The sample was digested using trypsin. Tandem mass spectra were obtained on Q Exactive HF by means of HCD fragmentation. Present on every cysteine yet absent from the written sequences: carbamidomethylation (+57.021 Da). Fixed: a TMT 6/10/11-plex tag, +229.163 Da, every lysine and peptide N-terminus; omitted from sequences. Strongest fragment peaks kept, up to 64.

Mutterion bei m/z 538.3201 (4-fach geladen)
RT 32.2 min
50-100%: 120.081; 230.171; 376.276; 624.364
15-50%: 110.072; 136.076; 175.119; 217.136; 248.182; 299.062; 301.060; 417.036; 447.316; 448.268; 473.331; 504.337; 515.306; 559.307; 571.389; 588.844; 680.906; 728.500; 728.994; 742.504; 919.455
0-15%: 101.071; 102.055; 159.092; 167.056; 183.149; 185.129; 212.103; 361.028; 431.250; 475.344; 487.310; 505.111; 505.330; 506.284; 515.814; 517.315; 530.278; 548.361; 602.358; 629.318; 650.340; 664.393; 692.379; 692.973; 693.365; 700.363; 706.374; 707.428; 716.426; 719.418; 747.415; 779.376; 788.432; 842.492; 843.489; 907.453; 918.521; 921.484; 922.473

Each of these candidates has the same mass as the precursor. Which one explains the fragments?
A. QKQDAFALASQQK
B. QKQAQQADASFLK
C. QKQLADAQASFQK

A
Matched b and y ions per candidate: 8 for A, 1 for B and 2 for C.

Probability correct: 99%
Annotated peaks: 101.07 [Imm-Q], 120.08 [Imm-F], 230.17 [cleaved tag], 376.28 [y1], 487.31 [y2-NH3], 504.34 [y2], 515.31 [b5++], 588.84 [b6++], 624.36 [b7++], 680.91 [b8++], 707.43 [b9-H2O++], 716.43 [b9++], 719.42 [y4]